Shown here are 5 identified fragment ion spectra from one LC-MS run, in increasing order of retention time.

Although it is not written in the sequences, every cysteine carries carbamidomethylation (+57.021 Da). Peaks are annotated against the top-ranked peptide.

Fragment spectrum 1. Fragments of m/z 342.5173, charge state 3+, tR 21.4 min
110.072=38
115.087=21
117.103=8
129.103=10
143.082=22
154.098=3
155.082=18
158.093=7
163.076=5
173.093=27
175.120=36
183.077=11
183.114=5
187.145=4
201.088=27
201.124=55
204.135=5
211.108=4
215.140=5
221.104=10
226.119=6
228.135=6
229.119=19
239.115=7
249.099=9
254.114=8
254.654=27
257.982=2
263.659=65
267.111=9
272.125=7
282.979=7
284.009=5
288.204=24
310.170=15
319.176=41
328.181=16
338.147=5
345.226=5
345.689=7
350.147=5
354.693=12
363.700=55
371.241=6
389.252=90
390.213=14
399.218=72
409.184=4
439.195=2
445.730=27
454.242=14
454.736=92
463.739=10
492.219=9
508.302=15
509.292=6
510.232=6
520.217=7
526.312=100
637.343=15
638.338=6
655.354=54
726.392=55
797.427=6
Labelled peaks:
175.12  y1 +R
288.20  y2 +L
389.25  y3 +T
526.31  y4 +H
263.66  y4++
655.35  y5 +E
328.18  y5++
726.39  y6 +A
363.70  y6++
797.43  y7 +A
399.22  y7++
463.74  y8++ +Q[Deamidated]
229.12  b2 +VQ[Deamidated]
158.09  y1-NH3
371.24  y3-H2O
508.30  y4-H2O
254.65  y4-H2O++
637.34  y5-H2O
319.18  y5-H2O++
354.69  y6-H2O++
390.21  y7-H2O++
454.74  y8-H2O++
211.11  b2-H2O
201.12  a2
115.09  internal-AA-CO
143.08  internal-AA
173.09  internal-Q[Deamidated]A-CO
187.15  internal-TL-CO
201.09  internal-Q[Deamidated]A
215.14  internal-TL
221.10  internal-HT-H2O
239.12  internal-HT
249.10  internal-EH-H2O
267.11  internal-EH
272.13  internal-Q[Deamidated]AA
338.15  internal-AEH
409.18  internal-AAEH
439.20  internal-AEHT
110.07  H immonium
Hits:
* VQ[Deamidated]AAEHTLR 90%
Chemical formula: C43H72N14O15 | Organism: Homo sapiens | Neutral mass: 1024.530 Da

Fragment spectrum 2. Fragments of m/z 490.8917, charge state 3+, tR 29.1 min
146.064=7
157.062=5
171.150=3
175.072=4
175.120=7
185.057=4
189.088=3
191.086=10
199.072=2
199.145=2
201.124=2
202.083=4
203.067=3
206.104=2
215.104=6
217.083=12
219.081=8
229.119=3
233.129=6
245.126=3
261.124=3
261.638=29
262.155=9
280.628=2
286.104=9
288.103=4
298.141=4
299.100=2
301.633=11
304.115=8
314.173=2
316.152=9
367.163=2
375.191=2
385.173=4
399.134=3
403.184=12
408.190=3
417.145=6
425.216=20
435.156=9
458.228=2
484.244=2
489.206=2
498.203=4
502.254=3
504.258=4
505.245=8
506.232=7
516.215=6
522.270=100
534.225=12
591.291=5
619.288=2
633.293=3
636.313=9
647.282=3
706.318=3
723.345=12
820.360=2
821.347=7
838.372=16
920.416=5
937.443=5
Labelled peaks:
175.12  y1 +R
262.16  y2 +S
425.22  y3 +Y
522.27  y4 +P
261.64  y4++
636.31  y5 +N
723.35  y6 +S
838.37  y7 +D
937.44  y8 +V
219.08  b2 +MS
435.16  b4 +SE
534.23  b5 +V
633.29  b6 +V
245.13  y2-NH3
408.19  y3-NH3
504.26  y4-H2O
505.25  y4-NH3
619.29  y5-NH3
706.32  y6-NH3
820.36  y7-H2O
821.35  y7-NH3
920.42  y8-NH3
288.10  b3-H2O
417.15  b4-H2O
516.22  b5-H2O
191.09  a2
506.23  a5
157.06  internal-SS-H2O
171.15  internal-VV-CO
175.07  internal-SS
185.06  internal-DS-H2O
189.09  internal-SE-CO
199.07  internal-SE-H2O
199.15  internal-VV
201.12  internal-EV-CO
202.08  internal-SN
203.07  internal-DS
215.10  internal-VD
217.08  internal-SE
229.12  internal-EV
233.13  internal-PY-CO
261.12  internal-PY
286.10  internal-SSE-H2O
298.14  internal-SEV-H2O
304.12  internal-SSE
314.17  internal-VVD
316.15  internal-SEV
403.18  internal-SSEV
Hits:
* MSSEVVDSNPYSR 99%
Chemical formula: C60H95N17O24S | Organism: Homo sapiens | Neutral mass: 1469.653 Da

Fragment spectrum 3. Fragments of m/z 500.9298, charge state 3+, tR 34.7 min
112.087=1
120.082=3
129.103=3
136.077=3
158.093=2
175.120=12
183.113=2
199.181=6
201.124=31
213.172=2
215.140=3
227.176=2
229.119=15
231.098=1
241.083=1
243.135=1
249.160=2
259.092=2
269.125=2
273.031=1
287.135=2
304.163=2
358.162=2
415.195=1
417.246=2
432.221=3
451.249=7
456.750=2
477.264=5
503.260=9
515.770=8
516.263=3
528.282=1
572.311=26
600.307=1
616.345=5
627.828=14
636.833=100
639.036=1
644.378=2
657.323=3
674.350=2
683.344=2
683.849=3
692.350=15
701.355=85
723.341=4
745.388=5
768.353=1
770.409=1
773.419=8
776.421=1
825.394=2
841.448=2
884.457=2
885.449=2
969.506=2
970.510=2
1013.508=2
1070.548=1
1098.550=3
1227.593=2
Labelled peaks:
175.12  y1 +R
304.16  y2 +E
432.22  y3 +Q
503.26  y4 +A
616.35  y5 +L
745.39  y6 +E
451.25  y7++ +R
515.77  y8++ +E
572.31  y9++ +L
636.83  y10++ +E
701.36  y11++ +Q[Deamidated]
229.12  b2 +VQ[Deamidated]
358.16  b3 +E
158.09  y1-NH3
287.14  y2-NH3
415.20  y3-NH3
884.46  y7-NH3
1013.51  y8-NH3
627.83  y10-H2O++
692.35  y11-H2O++
201.12  a2
215.14  internal-EL-CO
231.10  internal-Q[Deamidated]E-CO
241.08  internal-Q[Deamidated]E-H2O
243.14  internal-EL
259.09  internal-Q[Deamidated]E
528.28  internal-ELER
112.09  R-NH3 immonium
Hits:
* VQ[Deamidated]ELERELAQER 99%
Chemical formula: C62H105N19O24 | Organism: Homo sapiens | Neutral mass: 1499.768 Da

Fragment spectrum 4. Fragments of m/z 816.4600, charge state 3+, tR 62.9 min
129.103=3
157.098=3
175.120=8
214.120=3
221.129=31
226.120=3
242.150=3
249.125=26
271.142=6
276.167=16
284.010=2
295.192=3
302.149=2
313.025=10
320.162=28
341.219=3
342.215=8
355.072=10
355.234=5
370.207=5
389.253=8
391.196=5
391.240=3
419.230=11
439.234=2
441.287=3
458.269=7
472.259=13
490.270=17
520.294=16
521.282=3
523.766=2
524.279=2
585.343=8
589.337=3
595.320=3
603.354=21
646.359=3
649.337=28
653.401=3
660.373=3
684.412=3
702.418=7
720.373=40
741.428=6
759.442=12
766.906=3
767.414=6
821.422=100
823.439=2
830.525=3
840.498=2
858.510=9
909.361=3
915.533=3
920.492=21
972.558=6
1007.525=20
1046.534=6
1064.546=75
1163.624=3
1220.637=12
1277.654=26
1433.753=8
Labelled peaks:
175.12  y1 +R
276.17  y2 +T
389.25  y3 +L
520.29  y4 +M
649.34  y5 +E
720.37  y6 +A
821.42  y7 +T
920.49  y8 +V
1007.53  y9 +S
1064.55  y10 +G
1163.62  y11 +V
1220.64  y12 +G
1277.65  y13 +G
1433.75  y15 +GV
766.91  y16++ +V
157.10  b1 +[Carbamyl]-I
1046.53  y10-H2O
523.77  y10-H2O++
295.19  b2-H2O
129.10  a1
214.12  internal-GVG
221.13  internal-TF-CO
242.15  internal-AVA
249.13  internal-TF
271.14  internal-GVGG
302.15  internal-TFA-H2O
320.16  internal-TFA
341.22  internal-AIVG
355.23  internal-AVAI
419.23  internal-TFAV
Hits:
* [Carbamyl]-IRTFAVAIVGVGGVGSVTAEMLTR 99%
Chemical formula: C107H183N31O32S | Organism: Homo sapiens | Neutral mass: 2446.358 Da

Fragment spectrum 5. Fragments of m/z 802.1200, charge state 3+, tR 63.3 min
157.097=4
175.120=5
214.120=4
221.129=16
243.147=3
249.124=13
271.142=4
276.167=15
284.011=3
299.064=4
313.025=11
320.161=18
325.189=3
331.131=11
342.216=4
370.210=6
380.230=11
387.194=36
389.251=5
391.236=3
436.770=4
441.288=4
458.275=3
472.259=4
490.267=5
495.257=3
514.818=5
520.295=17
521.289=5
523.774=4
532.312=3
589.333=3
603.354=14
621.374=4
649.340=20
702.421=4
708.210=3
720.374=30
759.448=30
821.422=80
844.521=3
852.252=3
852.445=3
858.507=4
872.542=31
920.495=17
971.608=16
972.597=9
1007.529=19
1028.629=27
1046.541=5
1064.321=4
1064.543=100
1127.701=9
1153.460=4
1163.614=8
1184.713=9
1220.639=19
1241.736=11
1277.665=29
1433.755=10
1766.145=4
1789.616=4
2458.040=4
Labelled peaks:
175.12  y1 +R
276.17  y2 +T
389.25  y3 +L
520.30  y4 +M
649.34  y5 +E
720.37  y6 +A
821.42  y7 +T
920.50  y8 +V
1007.53  y9 +S
1064.54  y10 +G
1163.61  y11 +V
1220.64  y12 +G
1277.67  y13 +G
1433.76  y15 +GV
759.45  b7
380.23  b7++
872.54  b8 +I
436.77  b8++
971.61  b9 +V
1028.63  b10 +G
514.82  b10++
1127.70  b11 +V
1184.71  b12 +G
1241.74  b13 +G
621.37  b13++
495.26  y9-H2O++
1046.54  y10-H2O
523.77  y10-H2O++
157.10  internal-VG
214.12  internal-GVG
221.13  internal-TF-CO
249.12  internal-TF
271.14  internal-GVGG
320.16  internal-TFA
Hits:
* IRTFAVAIVGVGGVGSVTAEMLTR 99%
Chemical formula: C106H182N30O31S | Organism: Homo sapiens | Neutral mass: 2403.338 Da

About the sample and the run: The analysed material came from Homo sapiens. The protease here was trypsin. Fragmentation by HCD.